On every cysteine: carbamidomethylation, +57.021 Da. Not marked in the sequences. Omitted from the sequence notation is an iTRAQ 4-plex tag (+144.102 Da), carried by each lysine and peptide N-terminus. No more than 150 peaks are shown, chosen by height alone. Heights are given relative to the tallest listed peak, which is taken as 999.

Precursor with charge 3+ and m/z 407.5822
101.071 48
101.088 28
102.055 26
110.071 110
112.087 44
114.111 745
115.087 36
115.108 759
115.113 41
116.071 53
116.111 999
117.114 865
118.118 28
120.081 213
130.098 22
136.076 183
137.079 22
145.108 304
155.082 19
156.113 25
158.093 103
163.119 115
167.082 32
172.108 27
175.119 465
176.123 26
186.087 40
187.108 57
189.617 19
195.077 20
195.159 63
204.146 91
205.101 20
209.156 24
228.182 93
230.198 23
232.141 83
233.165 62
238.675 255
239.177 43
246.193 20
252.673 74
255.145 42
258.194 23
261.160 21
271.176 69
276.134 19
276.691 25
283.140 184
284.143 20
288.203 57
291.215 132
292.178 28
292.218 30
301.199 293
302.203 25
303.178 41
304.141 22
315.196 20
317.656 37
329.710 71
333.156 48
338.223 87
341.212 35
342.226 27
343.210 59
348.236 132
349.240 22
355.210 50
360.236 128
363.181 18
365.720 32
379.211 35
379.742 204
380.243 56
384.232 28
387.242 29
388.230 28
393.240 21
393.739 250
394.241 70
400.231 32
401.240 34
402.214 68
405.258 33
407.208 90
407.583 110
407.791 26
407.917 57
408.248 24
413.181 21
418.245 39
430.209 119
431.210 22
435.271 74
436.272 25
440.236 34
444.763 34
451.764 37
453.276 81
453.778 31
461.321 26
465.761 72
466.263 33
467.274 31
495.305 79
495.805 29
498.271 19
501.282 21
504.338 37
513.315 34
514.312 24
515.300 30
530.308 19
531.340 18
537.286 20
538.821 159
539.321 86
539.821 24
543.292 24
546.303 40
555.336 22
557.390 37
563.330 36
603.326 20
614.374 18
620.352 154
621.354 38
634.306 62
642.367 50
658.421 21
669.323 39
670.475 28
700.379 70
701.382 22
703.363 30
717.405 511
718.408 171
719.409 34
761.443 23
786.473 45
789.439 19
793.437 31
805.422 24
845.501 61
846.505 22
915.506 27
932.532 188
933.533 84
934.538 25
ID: SKPGQFIR (confidence 0.99)
Precursor mass error: -2.7 ppm
Matched intensity: 62%
Backbone bonds with an ion: 7 of 7
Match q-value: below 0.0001
Protein: Na(+)/H(+) exchange regulatory cofactor NHE-RF1 (Nherf1, P70441)
Protein positions: 168-175
Organism: Mus musculus
Order not fixed by the main ion series: none
Fragment matches: 101.071 is Imm-Q | 112.087 is Imm-R-NH3 | 114.111 is tag reporter | 115.108 is tag reporter | 115.113 is tag reporter | 116.111 is tag reporter | 117.114 is tag reporter | 118.118 is tag reporter M+1 | 120.081 is Imm-F | 145.108 is cleaved tag | 158.093 is y1-NH3 | 175.119 is y1 | 176.123 is y1 M+1 | 204.146 is a1 | 232.141 is b1 | 252.673 is b2++ | 271.176 is y2-NH3 | 283.140 is internal PGQ | 284.143 is internal PGQ M+1 | 288.203 is y2 | 301.199 is b3++ | 329.710 is b4++ | 333.156 is internal GQF | 393.739 is b5++ | 394.241 is b5++ M+1 | 407.583 is p+++ | 407.917 is p+++ M+1 | 408.248 is p+++ M+2 | 418.245 is y3-NH3 | 430.209 is internal PGQF | 431.210 is internal PGQF M+1 | 435.271 is y3 | 436.272 is y3 M+1 | 467.274 is b6++ | 495.305 is y7++ | 495.805 is y7++ M+1 | 504.338 is b2 | 515.300 is b7-NH3++ | 543.292 is internal PGQFI | 546.303 is y4-NH3 | 555.336 is internal KPGQ | 563.330 is y4 | 603.326 is y5-NH3 | 620.352 is y5 | 621.354 is y5 M+1 | 700.379 is y6-NH3 | 701.382 is y6-NH3 M+1 | 717.405 is y6 | 718.408 is y6 M+1 | 719.409 is y6 M+2 | 786.473 is b5

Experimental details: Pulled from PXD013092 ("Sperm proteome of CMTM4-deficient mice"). The origin of the sample is Mus musculus. Conditions of this sample: material: sperm; itraq mix: Cmtm4 knockout and wild type. The digesting enzyme was trypsin. Instrument used: Q Exactive.